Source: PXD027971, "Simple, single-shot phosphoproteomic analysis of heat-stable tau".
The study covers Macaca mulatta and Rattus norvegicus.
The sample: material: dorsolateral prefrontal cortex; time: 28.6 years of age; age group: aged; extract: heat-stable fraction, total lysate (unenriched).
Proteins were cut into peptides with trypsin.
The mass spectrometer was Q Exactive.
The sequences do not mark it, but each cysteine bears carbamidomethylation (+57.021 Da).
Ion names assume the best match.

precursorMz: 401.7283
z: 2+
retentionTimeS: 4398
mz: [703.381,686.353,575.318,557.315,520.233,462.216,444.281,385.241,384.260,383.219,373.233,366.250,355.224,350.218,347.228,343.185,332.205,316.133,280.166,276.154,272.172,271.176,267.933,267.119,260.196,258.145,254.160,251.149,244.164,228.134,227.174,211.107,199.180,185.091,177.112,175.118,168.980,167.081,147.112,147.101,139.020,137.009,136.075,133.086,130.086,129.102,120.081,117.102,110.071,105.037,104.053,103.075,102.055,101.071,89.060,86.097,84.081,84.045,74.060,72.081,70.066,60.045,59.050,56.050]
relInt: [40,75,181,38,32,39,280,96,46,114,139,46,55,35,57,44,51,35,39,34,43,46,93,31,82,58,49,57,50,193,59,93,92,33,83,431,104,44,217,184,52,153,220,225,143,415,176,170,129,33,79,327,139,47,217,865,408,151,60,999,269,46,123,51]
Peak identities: 147.112 y1, 260.196 y2, 347.228 y3, 444.281 y4, 575.318 y5, 703.381 y6, 228.134 b2, 129.102 y1-H2O, 130.086 y1-NH3, 557.315 y5-H2O, 686.353 y6-NH3, 343.185 y6-H2O 2+, 211.107 b2-NH3, 167.081 int(PS-H2O), 185.091 int(PS), 316.133 int(MPS), 60.045 imm S, 70.066 imm P, 72.081 imm V, 84.045 imm Q-NH3, 84.081 imm K-NH3, 86.097 imm L/I, 101.071 imm Q, 104.053 imm M
Best hit: VQMPSLK
Estimated confidence: 99%
Other contenders: nothing close
Mass error: +0.2 ppm; Bonds covered: 6 of 6; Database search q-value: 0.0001; Residues whose order the peaks leave open: none